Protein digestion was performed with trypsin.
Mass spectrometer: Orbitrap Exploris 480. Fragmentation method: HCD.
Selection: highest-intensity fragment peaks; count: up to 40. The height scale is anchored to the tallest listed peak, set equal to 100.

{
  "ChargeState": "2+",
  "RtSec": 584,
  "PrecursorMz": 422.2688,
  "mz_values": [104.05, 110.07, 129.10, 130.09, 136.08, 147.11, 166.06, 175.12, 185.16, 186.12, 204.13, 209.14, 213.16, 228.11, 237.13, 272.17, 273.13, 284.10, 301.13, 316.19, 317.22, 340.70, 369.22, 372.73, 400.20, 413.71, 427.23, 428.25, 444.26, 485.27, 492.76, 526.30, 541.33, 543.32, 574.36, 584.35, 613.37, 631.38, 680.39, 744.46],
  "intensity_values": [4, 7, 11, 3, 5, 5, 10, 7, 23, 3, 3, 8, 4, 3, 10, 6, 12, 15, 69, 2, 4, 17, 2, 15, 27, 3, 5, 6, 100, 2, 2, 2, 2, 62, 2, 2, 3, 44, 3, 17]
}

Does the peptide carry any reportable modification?
None.

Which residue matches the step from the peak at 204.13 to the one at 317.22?
Measured gap 113.09 versus residue mass 113.08: a match to leucine or isoleucine (L/I).

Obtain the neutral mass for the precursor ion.
In daltons, 842.523, from (m/z − 1.00728) × 2.

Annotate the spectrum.
y1 at 147.11, y2 at 204.13, y3 at 317.22, y5 at 574.36, y6 at 631.38, y6++ at 316.19, y7 at 744.46, y7++ at 372.73, b2 at 213.16, y1-H2O at 129.10, y1-NH3 at 130.09, y2-H2O at 186.12, y4-H2O at 428.25, y6-H2O at 613.37, a2 at 185.16

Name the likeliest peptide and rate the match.
VLGKELGK
Assignment confidence: firm
Other contenders: none
Likely interfering peptide: YHVPATR (2+), giving y1 at 175.12, b2 at 301.13, b3 at 400.20, y4 at 444.26, y5 at 543.32, y6 at 680.39